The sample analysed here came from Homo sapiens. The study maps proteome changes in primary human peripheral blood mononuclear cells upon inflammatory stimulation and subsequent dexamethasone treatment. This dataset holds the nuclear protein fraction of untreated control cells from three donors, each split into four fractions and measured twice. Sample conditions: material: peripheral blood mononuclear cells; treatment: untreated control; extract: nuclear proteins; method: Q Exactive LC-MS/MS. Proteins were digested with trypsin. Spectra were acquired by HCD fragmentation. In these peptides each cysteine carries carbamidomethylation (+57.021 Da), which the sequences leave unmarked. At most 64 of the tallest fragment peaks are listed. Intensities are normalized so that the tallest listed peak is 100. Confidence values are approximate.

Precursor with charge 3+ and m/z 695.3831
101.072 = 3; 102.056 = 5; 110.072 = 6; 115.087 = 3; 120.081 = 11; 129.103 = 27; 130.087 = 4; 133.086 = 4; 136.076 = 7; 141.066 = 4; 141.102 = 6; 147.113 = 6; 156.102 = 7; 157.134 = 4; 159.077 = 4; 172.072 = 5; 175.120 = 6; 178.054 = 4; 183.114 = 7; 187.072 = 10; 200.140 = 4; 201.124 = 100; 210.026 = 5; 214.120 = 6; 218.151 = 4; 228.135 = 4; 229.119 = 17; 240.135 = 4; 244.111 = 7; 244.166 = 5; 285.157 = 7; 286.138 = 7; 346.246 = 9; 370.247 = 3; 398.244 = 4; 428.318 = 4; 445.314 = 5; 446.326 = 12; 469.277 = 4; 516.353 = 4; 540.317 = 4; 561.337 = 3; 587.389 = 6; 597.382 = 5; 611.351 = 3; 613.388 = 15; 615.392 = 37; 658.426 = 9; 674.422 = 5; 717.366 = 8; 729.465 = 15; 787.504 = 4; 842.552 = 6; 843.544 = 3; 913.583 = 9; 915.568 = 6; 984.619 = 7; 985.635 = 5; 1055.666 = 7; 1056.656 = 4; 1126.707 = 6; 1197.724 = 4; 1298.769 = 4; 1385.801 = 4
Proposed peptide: DIGEGNLSTAAAAALAAAAVKAK
Conf.: secure
Modified residues: none
Chemical formula: C89H154N26O31
Matched intensity: 58%
Backbone bonds with an ion: 18 of 22
Protein: SWI/SNF complex subunit SMARCC2 (SMARCC2, Q8TAQ2)
Location: 852-874
Residues the ladder does not order: D1-I2, E4-L7
Peaks accounted for: {"a2+": 201.124, "y1-H2O+": 129.103, "b2+": 229.119, "y8+": 729.465, "internal GE": 187.072, "y10+": 913.583, "y7+": 658.426, "y3+": 346.246, "internal GNL": 285.157, "y11+": 984.619, "y12+": 1055.666, "b3+": 286.138, "y9+": 842.552, "y13+": 1126.707, "y1+": 147.113, "internal AAA": 214.120, "y6+": 587.389, "internal GN": 172.072, "y4+": 445.314, "imm(E)": 102.056, "y2-H2O+": 200.140, "y5+": 516.353, "internal GE-CO": 159.077, "y2+": 218.151, "y14+": 1197.724, "y1-NH3+": 130.087, "internal NL": 228.135, "y15+": 1298.769, "y16+": 1385.801, "internal AAVK": 370.247}